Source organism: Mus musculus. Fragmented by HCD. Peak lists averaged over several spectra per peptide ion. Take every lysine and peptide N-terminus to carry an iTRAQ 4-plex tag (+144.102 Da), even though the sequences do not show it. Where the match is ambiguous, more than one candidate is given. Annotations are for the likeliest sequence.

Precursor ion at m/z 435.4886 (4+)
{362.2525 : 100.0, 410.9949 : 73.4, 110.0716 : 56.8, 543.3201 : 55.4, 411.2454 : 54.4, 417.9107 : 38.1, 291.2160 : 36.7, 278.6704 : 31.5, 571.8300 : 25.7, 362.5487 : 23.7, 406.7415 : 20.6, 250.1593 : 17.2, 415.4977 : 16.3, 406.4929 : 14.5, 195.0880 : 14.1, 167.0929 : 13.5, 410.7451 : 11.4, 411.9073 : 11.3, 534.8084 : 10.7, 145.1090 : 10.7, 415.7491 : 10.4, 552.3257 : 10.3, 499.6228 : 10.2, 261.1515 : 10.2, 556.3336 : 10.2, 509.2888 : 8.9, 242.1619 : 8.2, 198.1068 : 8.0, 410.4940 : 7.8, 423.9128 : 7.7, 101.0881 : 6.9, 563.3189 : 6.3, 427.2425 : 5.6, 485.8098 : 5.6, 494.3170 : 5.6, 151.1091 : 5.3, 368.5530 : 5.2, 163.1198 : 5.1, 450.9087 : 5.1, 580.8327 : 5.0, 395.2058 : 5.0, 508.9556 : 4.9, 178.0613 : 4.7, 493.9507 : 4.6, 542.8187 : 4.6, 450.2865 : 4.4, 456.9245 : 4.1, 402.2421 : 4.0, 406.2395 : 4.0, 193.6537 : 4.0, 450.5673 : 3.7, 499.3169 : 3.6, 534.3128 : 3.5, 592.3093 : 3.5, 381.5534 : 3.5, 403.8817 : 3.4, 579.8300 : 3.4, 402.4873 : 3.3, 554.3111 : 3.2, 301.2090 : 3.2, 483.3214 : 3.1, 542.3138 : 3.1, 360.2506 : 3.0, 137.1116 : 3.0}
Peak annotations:
362.2525: y2
410.9949: p-H3PO4(4+)
110.0716: immonium H
543.3201: b8-H3PO4(2+)
411.2454: p-H3PO4(4+) 13C
291.2160: y1
278.6704: y4(2+)
571.8300: b9-H3PO4(2+)
250.1593: y3(2+)
195.0880: internal-GH
167.0929: internal-GH-CO
145.1090: cleaved tag
556.3336: y4
242.1619: b3-H3PO4(2+)
485.8098: b7-H3PO4(2+)
151.1091: b1(2+)
395.2058: b8(3+)
450.2865: b6-H3PO4(2+)
499.3169: y3
592.3093: b8(2+)
579.8300: y9(2+)
301.2090: b1
483.3214: b3-H3PO4
Candidate sequences: {"RLS[Phospho]SGKADGHAK": "90%", "RLSS[Phospho]GKADGHAK": "10%"}
Too few site-determining ions to place the modification firmly.
Chemical formula: C62[13C]9H124N22[15N]3O23P
Calculated mass: 1737.9253 Da
Matched intensity: 62%
Cleavages seen: 6 of 11
From protein: Triple functional domain protein (Trio, Q0KL02)
Protein positions: 1783-1794
Species: Mus musculus